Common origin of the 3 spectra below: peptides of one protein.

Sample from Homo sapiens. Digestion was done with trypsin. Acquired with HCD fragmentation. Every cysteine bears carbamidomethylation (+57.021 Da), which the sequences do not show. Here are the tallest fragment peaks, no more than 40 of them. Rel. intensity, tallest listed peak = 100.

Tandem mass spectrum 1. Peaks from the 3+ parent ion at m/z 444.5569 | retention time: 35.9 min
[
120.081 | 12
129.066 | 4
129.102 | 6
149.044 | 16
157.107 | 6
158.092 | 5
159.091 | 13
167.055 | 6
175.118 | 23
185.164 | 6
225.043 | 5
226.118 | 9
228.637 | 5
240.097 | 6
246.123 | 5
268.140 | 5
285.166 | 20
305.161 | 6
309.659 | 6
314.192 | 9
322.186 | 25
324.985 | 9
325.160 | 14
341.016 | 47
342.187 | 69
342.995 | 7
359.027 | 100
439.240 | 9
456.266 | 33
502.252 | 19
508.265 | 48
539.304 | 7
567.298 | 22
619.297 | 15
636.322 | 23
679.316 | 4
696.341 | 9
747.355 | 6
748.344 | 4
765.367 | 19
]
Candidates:
- RQGPQEQWFR 99%
Fragment assignments:
[
120.081 | 12 [imm F]
129.066 | 4 [?]
129.102 | 6 [?]
149.044 | 16 [?]
157.107 | 6 [y1-H2O]
158.092 | 5 [y1-NH3]
159.091 | 13 [imm W]
167.055 | 6 [?]
175.118 | 23 [y1]
185.164 | 6 [?]
225.043 | 5 [?]
226.118 | 9 [int PQ]
228.637 | 5 [?]
240.097 | 6 [?]
246.123 | 5 [y3-NH3(2+)]
268.140 | 5 [b2-NH3]
285.166 | 20 [b2]
305.161 | 6 [y2-NH3]
309.659 | 6 [?]
314.192 | 9 [a3]
322.186 | 25 [y2]
324.985 | 9 [?]
325.160 | 14 [b3-NH3]
341.016 | 47 [?]
342.187 | 69 [b3]
342.995 | 7 [?]
359.027 | 100 [?]
439.240 | 9 [b4]
456.266 | 33 [?]
502.252 | 19 [?]
508.265 | 48 [y3]
539.304 | 7 [a5]
567.298 | 22 [b5]
619.297 | 15 [y4-NH3]
636.322 | 23 [y4]
679.316 | 4 [b6-NH3]
696.341 | 9 [b6]
747.355 | 6 [y5-H2O]
748.344 | 4 [y5-NH3]
765.367 | 19 [y5]
]

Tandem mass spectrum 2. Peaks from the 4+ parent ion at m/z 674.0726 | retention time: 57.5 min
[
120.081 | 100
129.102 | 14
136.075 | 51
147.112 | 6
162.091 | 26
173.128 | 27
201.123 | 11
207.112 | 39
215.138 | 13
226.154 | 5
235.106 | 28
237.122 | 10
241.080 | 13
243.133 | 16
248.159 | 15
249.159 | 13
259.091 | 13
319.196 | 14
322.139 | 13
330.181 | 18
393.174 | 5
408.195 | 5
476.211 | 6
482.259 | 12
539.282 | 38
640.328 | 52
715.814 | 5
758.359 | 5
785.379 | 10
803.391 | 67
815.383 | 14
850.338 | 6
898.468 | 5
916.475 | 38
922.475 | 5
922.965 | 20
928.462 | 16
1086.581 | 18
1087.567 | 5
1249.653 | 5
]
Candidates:
- FSIEEEDPKMHTYGIIYTGYATK 99%
Fragment assignments:
[
120.081 | 100 [imm F]
129.102 | 14 [y1-H2O]
136.075 | 51 [imm Y]
147.112 | 6 [y1]
162.091 | 26 [?]
173.128 | 27 [int SI-CO]
201.123 | 11 [int SI]
207.112 | 39 [a2]
215.138 | 13 [int IE-CO]
226.154 | 5 [int PK]
235.106 | 28 [b2]
237.122 | 10 [?]
241.080 | 13 [int EE-H2O]
243.133 | 16 [int IE]
248.159 | 15 [y2]
249.159 | 13 [?]
259.091 | 13 [int EE]
319.196 | 14 [y3]
322.139 | 13 [int TYG]
330.181 | 18 [b3-H2O]
393.174 | 5 [int TGYA]
408.195 | 5 [?]
476.211 | 6 [?]
482.259 | 12 [y4]
539.282 | 38 [y5]
640.328 | 52 [y6]
715.814 | 5 [?]
758.359 | 5 [int PKMHTY]
785.379 | 10 [y7-H2O]
803.391 | 67 [y7]
815.383 | 14 [?]
850.338 | 6 [b7]
898.468 | 5 [y8-H2O]
916.475 | 38 [y8]
922.475 | 5 [y16(2+)]
922.965 | 20 [?]
928.462 | 16 [?]
1086.581 | 18 [y10]
1087.567 | 5 [?]
1249.653 | 5 [y11]
]

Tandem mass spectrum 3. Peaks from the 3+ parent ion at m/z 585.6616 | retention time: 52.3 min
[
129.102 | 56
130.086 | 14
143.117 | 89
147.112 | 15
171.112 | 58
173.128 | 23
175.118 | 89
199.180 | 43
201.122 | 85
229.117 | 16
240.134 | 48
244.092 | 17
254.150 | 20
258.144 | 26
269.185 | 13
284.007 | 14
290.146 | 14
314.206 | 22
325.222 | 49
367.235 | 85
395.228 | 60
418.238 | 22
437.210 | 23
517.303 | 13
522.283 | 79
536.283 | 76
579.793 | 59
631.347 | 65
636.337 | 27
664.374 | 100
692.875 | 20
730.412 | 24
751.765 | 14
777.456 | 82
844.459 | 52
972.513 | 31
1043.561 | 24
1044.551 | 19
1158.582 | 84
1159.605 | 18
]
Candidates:
- VASLLIDAGANVNVKDR 99%
Fragment assignments:
[
129.102 | 56 [?]
130.086 | 14 [?]
143.117 | 89 [a2]
147.112 | 15 [?]
171.112 | 58 [b2]
173.128 | 23 [int SL-CO]
175.118 | 89 [y1]
199.180 | 43 [?]
201.122 | 85 [int SL]
229.117 | 16 [int ID]
240.134 | 48 [b3-H2O]
244.092 | 17 [int DAG]
254.150 | 20 [?]
258.144 | 26 [b3]
269.185 | 13 [?]
284.007 | 14 [?]
290.146 | 14 [y2]
314.206 | 22 [int SLL]
325.222 | 49 [?]
367.235 | 85 [?]
395.228 | 60 [?]
418.238 | 22 [y3]
437.210 | 23 [?]
517.303 | 13 [y4]
522.283 | 79 [y10(2+)]
536.283 | 76 [?]
579.793 | 59 [y11(2+)]
631.347 | 65 [y5]
636.337 | 27 [y12(2+)]
664.374 | 100 [?]
692.875 | 20 [y13(2+)]
730.412 | 24 [y6]
751.765 | 14 [?]
777.456 | 82 [?]
844.459 | 52 [y7]
972.513 | 31 [y9]
1043.561 | 24 [y10]
1044.551 | 19 [?]
1158.582 | 84 [y11]
1159.605 | 18 [?]
]

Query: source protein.
Fibronectin type 3 and ankyrin repeat domains protein 1 (FANK1, Q8TC84).

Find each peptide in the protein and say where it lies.
RQGPQEQWFR (37-46), FSIEEEDPKMHTYGIIYTGYATK (47-69), VASLLIDAGANVNVKDR (260-276).

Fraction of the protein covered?
50 of 345 amino acid residues (14%).